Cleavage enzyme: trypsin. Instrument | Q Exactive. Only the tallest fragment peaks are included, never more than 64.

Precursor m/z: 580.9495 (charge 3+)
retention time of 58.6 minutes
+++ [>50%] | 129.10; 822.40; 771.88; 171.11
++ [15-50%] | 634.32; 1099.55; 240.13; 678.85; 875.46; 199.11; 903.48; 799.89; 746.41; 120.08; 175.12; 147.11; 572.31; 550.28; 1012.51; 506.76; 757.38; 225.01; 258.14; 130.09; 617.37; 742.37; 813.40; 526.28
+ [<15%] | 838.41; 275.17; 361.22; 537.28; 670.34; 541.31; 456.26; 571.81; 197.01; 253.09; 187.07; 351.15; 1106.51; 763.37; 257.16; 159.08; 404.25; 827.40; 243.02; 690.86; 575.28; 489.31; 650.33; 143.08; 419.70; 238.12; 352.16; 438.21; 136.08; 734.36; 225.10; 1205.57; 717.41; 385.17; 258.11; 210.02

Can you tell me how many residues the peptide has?
Number of residues: 16.

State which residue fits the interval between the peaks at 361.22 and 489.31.
Taking the difference yields 128.09, in agreement with lysine (K), residue mass 128.09.

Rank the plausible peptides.
PTGEGSISHEEQKSVR, probable

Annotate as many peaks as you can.
159.08 -> internal TG, 171.11 -> a2, 175.12 -> y1, 187.07 -> internal GE, 199.11 -> b2, 225.10 -> internal SH, 238.12 -> b3-H2O, 240.13 -> internal GSI-H2O, 257.16 -> y2-NH3, 258.11 -> internal EQ, 258.14 -> internal GSI, 361.22 -> y3, 385.17 -> b4, 489.31 -> y4, 506.76 -> y8++, 550.28 -> y9++, 575.28 -> precursor-NH3+++, 617.37 -> y5, 650.33 -> y11++, 670.34 -> y12-NH3++, 678.85 -> y12++, 734.36 -> y13-H2O++, 746.41 -> y6, 763.37 -> y14-NH3++, 771.88 -> y14++, 813.40 -> y15-H2O++, 822.40 -> y15++, 875.46 -> y7, 1012.51 -> y8, 1099.55 -> y9

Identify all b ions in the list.
b2 and b4.